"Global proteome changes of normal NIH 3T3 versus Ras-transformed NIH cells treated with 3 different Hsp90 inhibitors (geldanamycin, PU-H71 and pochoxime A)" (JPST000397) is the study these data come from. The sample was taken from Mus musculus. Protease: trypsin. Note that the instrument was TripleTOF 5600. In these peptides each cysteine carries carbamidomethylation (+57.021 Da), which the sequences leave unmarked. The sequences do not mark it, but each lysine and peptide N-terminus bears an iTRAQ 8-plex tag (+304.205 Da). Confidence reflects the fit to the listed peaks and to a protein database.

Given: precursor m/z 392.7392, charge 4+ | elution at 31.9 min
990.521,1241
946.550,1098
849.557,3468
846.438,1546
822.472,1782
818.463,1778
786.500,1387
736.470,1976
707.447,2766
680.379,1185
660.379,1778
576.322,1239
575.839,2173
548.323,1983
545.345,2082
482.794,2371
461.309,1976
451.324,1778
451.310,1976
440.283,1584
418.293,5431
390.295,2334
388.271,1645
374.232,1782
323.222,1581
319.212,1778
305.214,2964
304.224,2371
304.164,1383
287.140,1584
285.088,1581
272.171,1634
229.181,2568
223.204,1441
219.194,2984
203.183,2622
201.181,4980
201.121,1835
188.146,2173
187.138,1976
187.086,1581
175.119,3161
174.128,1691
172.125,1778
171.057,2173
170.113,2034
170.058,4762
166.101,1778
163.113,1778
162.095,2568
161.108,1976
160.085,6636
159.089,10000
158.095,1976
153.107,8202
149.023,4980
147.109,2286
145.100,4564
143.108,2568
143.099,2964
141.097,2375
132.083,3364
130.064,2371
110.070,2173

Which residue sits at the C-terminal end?
Arginine, written R.

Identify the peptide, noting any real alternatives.
IWDLKER (near certain)

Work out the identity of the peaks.
175.12 is y1, 304.16 is y2, 736.47 is y3, 849.56 is y4, 482.79 is y5(2+), 575.84 is y6(2+), 418.29 is b1, 158.10 is y1-NH3, 287.14 is y2-NH3, 946.55 is y5-H2O, 390.30 is a1, 159.09 is W immonium, 305.21 is whole tag

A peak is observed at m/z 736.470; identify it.
The peak at m/z 736.470 is y3: the last 3 residues (KER), charge 1+.

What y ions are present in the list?
y1, y2, y3, y4, y5 and y6.

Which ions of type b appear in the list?
b1.

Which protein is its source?
Pre-mRNA-processing factor 19 (Prpf19, Q99KP6), residues 376 to 382.